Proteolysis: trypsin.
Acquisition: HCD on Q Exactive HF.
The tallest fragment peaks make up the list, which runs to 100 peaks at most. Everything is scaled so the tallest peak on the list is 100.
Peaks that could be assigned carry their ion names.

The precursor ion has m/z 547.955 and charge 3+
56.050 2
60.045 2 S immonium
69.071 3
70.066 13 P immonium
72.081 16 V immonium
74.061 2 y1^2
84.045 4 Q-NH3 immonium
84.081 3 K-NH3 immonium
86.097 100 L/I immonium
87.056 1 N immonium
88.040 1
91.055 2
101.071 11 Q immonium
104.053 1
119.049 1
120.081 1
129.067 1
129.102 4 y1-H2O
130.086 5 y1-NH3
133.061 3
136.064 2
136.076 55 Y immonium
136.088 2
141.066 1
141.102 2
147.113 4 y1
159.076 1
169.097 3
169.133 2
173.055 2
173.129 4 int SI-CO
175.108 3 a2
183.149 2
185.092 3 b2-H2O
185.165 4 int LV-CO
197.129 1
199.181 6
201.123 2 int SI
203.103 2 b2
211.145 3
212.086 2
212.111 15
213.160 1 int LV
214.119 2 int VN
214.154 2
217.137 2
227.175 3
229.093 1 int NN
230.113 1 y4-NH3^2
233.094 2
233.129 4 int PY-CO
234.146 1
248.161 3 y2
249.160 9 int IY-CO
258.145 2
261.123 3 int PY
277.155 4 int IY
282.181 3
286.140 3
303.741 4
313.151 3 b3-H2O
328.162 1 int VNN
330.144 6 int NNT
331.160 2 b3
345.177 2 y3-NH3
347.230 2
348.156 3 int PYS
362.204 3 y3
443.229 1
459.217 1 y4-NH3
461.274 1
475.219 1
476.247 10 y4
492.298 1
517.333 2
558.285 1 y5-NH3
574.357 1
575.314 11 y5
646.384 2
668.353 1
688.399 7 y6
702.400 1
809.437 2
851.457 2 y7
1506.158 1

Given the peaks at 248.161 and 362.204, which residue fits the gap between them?
Gap: 114.043 | Match: asparagine (N) | Residue mass: 114.043

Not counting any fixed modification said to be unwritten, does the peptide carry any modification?
The answer is no.

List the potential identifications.
TTQPYSIYLVNNTK
Reliability: very high, 99%
Runners-up: none in contention

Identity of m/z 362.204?
m/z: 362.204 | Ion: y3 | Description: the last 3 residues (NTK), charge 1+

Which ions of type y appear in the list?
y1, y2, y3, y4, y5, y6 and y7.